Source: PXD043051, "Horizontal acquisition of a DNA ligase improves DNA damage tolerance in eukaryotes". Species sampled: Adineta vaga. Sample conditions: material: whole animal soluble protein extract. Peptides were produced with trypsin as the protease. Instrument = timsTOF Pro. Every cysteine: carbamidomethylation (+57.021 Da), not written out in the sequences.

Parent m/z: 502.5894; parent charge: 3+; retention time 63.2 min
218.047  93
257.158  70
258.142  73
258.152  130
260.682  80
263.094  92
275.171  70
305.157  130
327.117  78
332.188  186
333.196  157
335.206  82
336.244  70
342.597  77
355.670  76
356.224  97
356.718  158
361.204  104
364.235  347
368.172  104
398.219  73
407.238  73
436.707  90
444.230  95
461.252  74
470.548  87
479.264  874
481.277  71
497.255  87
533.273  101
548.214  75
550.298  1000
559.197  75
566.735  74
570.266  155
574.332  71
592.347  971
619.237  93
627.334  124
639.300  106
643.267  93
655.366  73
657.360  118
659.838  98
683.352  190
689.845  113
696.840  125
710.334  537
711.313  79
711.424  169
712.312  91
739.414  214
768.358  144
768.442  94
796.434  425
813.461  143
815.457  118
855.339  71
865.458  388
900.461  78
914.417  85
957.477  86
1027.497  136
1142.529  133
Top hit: ILHIDFGCAFGQK [99%]
Chemical formula: C69H104N18O18S
Theoretical neutral mass: 1504.7497 Da
Precursor error: -2.2 ppm
Share of listed intensity explained: 56%
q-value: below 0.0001
Neutral mass: 1504.746 Da
Peak assignments: 257.158 y2-H2O; 258.142 y2-NH3; 275.171 y2; 332.188 y3; 336.244 a3; 355.670 y6(2+); 361.204 b6-H2O(2+); 364.235 b3; 461.252 y4-H2O; 479.264 y4; 533.273 y5-NH3; 550.298 y5; 574.332 b5-H2O; 592.347 b5; 696.840 y12(2+); 710.334 y6; 739.414 b6; 768.442 a7; 796.434 b7; 914.417 y8; 1027.497 b9; 1142.529 y10